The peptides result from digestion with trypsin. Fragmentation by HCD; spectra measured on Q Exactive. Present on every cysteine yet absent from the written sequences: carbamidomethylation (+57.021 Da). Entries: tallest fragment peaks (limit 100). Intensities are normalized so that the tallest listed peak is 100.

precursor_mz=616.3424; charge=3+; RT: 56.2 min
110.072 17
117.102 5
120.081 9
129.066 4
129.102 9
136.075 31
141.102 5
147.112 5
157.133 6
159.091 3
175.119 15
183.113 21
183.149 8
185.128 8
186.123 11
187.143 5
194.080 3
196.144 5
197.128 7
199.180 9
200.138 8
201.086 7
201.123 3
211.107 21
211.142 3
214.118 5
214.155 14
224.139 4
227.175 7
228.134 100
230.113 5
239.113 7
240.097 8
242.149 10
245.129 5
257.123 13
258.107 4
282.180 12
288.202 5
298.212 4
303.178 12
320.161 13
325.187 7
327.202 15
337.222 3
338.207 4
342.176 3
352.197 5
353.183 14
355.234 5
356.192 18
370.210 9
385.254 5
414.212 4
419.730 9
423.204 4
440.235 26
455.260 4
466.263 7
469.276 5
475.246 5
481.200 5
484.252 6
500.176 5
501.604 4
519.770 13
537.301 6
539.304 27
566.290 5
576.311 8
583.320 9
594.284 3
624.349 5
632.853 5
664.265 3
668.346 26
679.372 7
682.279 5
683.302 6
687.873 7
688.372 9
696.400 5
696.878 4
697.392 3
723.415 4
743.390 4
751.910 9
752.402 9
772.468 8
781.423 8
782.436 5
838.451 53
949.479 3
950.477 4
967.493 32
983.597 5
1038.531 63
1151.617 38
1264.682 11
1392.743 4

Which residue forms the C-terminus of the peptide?
Arginine, symbol R.

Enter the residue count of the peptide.
It contains 16 residues.

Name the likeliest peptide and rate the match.
LNVQQIIAEGLEVHQR 99%

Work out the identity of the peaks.
Imm-H at 110.072, int IA-CO at 157.133, y1 at 175.119, int IA at 185.128, int NV-CO at 186.123, int II-CO at 199.180, a2 at 200.138, int AE at 201.086, b2-NH3 at 211.107, int NV at 214.118, int QI-CO at 214.155, int II at 227.175, b2 at 228.134, int AEG-H2O at 240.097, int QI at 242.149, int QQ at 257.123, int AEG at 258.107, int IIA at 298.212, y2 at 303.178, b3 at 327.202, int NVQ at 342.176, int QII at 355.234, int VQQ at 356.192, int QQI at 370.210, y7^2+ at 419.730, y3-NH3 at 423.204, y3 at 440.235, b4 at 455.260, int VQQI at 469.276, y8-H2O^2+ at 475.246, y8^2+ at 484.252, y9^2+ at 519.770, y4 at 539.304, b5-NH3 at 566.290, y10^2+ at 576.311, b5 at 583.320, y11^2+ at 632.853, y5 at 668.346, b6-NH3 at 679.372, y12-H2O^2+ at 687.873, y12-NH3^2+ at 688.372, b6 at 696.400, y12^2+ at 696.878, y13-H2O^2+ at 751.910, y13-NH3^2+ at 752.402, y6 at 781.423, y7 at 838.451, y8-H2O at 949.479, y8 at 967.493, y9 at 1038.531, y10 at 1151.617

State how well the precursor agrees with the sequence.
With a calculated m/z of 616.3426, the error comes to -0.4 ppm.

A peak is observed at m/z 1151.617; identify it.
Peak m/z 1151.617 -> y10: the last 10 residues (IAEGLEVHQR), charge 1+.

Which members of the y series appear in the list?
y1, y2, y3, y4, y5, y6, y7, y8, y9, y10, y11 and y12.

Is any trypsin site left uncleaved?
It has none.